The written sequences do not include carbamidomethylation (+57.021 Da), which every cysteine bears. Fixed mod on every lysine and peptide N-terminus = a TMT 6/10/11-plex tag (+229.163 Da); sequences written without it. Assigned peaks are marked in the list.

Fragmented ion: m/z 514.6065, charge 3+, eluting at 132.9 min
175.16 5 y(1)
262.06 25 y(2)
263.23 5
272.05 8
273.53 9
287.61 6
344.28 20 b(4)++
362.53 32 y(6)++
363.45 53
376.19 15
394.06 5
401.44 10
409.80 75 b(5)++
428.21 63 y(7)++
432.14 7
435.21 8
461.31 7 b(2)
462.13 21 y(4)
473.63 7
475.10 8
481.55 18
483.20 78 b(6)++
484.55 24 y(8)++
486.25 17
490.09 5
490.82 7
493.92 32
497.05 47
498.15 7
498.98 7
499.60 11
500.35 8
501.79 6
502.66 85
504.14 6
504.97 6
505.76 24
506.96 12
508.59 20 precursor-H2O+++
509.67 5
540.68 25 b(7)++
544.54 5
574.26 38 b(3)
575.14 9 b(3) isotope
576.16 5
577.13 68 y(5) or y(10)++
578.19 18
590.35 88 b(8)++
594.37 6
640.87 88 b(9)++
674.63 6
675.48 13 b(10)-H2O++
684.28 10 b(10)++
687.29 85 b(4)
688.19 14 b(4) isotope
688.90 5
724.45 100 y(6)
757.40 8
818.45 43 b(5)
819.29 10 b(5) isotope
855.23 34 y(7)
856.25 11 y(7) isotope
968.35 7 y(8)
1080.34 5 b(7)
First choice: CAIIMFDVTSR
Conf.: 99%
Modifications: only the fixed ones; Share of listed intensity explained: 67%; Specificity: one end was not made by the enzyme; Residues whose order the peaks leave open: C1-A2

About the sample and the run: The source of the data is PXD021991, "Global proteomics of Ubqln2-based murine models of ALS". The study covers Homo sapiens and Mus musculus. Sample conditions: material: hippocampus; tmt channels: Ubqln2 knockout and wild type littermates mixed; method: TMT10-plex SPS-MS3, Orbitrap Fusion; fraction: 4. Cleaved with trypsin. Fragmentation was done with CID. Fragment m/z values are accurate only to about 0.5.